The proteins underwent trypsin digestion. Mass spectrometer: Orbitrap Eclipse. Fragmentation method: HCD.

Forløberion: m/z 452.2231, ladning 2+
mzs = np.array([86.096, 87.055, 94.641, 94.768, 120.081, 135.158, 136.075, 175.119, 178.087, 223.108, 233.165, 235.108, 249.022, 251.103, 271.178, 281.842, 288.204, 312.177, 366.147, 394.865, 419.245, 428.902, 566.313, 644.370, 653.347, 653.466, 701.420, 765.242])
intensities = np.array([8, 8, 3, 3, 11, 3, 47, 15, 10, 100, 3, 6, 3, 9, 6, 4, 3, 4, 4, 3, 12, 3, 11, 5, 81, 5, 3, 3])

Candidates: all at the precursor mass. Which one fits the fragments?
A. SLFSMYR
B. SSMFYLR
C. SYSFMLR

Answer: C
The b and y ion matches total 1 for A, 2 for B and 6 for C.

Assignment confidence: very strong, 99%
Annotation:
86.096 → immonium L/I
120.081 → immonium F
136.075 → immonium Y
175.119 → y1
223.108 → a2
235.108 → internal-SF
251.103 → b2
271.178 → y2-NH3
288.204 → y2
366.147 → internal-SFM
419.245 → y3
566.313 → y4
653.347 → y5